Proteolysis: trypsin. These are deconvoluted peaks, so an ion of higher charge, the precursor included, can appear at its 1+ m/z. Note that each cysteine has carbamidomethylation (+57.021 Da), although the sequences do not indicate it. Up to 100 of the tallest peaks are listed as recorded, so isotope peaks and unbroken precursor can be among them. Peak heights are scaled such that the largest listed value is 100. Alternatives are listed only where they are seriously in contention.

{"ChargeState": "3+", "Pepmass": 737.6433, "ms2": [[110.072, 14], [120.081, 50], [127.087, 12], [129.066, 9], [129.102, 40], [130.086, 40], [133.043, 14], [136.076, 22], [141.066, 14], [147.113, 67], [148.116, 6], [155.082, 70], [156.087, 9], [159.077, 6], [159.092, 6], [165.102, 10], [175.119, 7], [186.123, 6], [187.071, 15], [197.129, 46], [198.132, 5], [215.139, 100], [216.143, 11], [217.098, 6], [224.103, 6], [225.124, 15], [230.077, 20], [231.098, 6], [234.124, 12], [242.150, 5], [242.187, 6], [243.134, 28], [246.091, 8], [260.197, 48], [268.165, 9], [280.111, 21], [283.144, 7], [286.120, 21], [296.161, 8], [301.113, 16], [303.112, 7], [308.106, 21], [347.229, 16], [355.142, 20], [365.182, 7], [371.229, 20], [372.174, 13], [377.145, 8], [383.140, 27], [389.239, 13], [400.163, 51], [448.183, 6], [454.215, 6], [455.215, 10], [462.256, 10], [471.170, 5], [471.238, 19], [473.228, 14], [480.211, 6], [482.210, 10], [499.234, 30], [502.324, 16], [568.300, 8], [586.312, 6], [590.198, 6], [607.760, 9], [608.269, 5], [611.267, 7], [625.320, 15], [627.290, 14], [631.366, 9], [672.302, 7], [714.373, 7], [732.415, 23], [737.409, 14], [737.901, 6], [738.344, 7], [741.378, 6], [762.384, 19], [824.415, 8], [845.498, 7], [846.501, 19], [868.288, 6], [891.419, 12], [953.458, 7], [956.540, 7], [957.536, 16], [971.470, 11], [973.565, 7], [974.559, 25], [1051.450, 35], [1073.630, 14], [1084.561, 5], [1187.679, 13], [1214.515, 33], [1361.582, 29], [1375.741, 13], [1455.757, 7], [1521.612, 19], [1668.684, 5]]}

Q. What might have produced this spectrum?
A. ELADNFCFYCEHYDSIK
Match confidence: high

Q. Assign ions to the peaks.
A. 110.07 (H immonium); 120.08 (F immonium); 129.10 (y1-H2O); 130.09 (y1-NH3); 133.04 (C(cam) immonium); 136.08 (Y immonium); 147.11 (y1); 148.12 (y1 M+1); 215.14 (a2); 216.14 (a2 M+1); 225.12 (b2-H2O); 242.19 (y2-H2O); 243.13 (b2); 260.20 (y2); 296.16 (b3-H2O); 301.11 (int. ADN); 347.23 (y3); 377.15 (int. DNF); 448.18 (int. ADNF); 462.26 (y4); 471.17 (int. CFY); 607.76 (y9^2); 625.32 (y5); 672.30 (b6-H2O); 762.38 (y6); 891.42 (y7); 1051.45 (y8); 1214.52 (y9); 1361.58 (y10); 1521.61 (y11); 1668.68 (y12)

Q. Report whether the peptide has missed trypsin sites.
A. Missed sites: 0.

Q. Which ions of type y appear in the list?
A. y1, y2, y3, y4, y5, y6, y7, y8, y9, y10, y11 and y12.

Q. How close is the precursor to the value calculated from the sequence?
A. The computed m/z is 737.6434; the error is therefore -0.2 ppm.

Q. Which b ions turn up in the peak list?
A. b2.